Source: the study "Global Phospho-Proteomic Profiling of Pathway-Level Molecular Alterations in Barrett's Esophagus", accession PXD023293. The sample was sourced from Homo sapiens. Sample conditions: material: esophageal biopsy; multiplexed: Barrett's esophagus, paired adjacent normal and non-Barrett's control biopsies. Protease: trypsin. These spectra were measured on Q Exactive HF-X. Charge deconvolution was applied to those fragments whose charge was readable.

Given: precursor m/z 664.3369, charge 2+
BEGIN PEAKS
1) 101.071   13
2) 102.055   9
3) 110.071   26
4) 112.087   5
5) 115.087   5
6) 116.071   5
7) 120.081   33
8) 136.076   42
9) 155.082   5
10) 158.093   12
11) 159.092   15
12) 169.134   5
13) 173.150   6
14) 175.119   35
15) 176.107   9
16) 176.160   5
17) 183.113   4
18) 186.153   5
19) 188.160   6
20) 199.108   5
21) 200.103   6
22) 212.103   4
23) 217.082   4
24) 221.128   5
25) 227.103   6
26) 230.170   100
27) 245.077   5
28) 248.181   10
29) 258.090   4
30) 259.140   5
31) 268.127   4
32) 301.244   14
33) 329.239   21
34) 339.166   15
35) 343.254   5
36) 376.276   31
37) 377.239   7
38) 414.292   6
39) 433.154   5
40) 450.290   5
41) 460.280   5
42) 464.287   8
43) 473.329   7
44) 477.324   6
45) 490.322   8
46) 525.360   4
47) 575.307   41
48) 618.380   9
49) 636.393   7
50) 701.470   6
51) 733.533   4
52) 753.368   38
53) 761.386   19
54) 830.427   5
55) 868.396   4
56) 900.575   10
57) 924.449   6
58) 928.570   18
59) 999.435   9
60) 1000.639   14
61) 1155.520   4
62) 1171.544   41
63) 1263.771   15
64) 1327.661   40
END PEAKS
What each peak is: 175.119 -> y(1) +R, 753.368 -> y(5), 868.396 -> y(6) +D, 999.435 -> y(7) +M, 329.239 -> b(1) +(+229.16)-V, 460.280 -> b(2) +M, 575.307 -> b(3) +D, 761.386 -> b(4) +W, 924.449 -> b(5) +Y, 158.093 -> y(1)-NH3, 259.140 -> y(2)-NH3, 301.244 -> a(1), 1327.661 -> prec, 433.154 -> internal-MDW, 101.071 -> Imm-Q, 112.087 -> Imm-R-NH3, 136.076 -> Imm-Y, 159.092 -> Imm-W, 230.170 -> cleaved tag
Candidate sequences:
- (+229.16)-VMDWYQTR [99%]
Elemental formula: C57[13C]4H91N14[15N]O16S
Precursor mass error: -0.1 ppm
Bonds covered: 6 of 7
Protein match: NBAS subunit of NRZ tethering complex (NBAS, A2RRP1)
Protein positions: 842-849
Species: Homo sapiens
Residues whose order the peaks leave open: Q6-T7